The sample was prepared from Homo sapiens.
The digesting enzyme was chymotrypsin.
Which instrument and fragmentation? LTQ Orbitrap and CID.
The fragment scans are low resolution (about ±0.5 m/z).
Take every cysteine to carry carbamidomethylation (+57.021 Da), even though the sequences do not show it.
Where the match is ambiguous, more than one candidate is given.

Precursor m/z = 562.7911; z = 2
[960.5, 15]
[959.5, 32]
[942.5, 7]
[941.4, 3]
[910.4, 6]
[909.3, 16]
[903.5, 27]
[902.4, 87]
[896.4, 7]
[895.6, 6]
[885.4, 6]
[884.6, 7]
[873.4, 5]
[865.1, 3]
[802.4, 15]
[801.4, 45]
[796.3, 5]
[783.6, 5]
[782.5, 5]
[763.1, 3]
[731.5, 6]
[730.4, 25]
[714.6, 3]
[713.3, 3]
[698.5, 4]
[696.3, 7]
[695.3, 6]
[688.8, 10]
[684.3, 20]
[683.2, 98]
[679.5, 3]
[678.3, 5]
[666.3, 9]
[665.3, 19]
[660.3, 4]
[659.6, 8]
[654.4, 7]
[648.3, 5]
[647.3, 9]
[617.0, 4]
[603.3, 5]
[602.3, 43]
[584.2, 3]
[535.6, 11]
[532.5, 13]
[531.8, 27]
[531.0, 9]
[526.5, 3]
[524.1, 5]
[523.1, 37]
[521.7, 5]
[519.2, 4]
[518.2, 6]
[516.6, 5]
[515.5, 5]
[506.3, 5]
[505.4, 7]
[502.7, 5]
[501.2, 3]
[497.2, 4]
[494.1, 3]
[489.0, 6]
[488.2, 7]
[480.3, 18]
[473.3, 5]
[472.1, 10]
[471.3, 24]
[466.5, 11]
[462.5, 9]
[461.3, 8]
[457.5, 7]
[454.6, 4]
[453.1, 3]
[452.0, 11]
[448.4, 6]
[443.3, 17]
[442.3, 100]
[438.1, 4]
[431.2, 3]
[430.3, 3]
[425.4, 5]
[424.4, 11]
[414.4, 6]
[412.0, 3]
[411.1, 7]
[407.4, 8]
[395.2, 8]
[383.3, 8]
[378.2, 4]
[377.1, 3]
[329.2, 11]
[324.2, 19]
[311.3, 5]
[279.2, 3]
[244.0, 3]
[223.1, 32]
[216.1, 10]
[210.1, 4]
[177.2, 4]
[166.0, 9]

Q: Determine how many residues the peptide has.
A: 10 residues in total.

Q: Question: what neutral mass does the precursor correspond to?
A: In daltons, 1123.568, from (m/z − 1.00728) × 2.

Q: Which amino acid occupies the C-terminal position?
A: F, that is, phenylalanine.

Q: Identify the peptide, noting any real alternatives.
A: SKLICQATGF
Assignment confidence: very strong, 99%

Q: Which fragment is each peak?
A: 166.0 = y1, 216.1 = b2, 223.1 = y2, 324.2 = y3, 329.2 = b3, 395.2 = y4, 414.4 = a4, 424.4 = b4-H2O, 442.3 = b4, 443.3 = b4 M+1, 480.3 = b9++, 523.1 = y5, 524.1 = y5 M+1, 584.2 = b5-H2O, 602.3 = b5, 603.3 = b5 M+1, 683.2 = y6, 684.3 = y6 M+1, 730.4 = b6, 731.5 = b6 M+1, 796.3 = y7, 801.4 = b7, 802.4 = b7 M+1, 902.4 = b8, 903.5 = b8 M+1, 909.3 = y8, 910.4 = y8 M+1, 941.4 = b9-H2O, 942.5 = b9-NH3, 959.5 = b9, 960.5 = b9 M+1

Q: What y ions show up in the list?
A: y1, y2, y3, y4, y5, y6, y7 and y8.

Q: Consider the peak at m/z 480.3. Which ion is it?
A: m/z 480.3 is identified as b9++, representing the first 9 residues (SKLICQATG), charge 2+.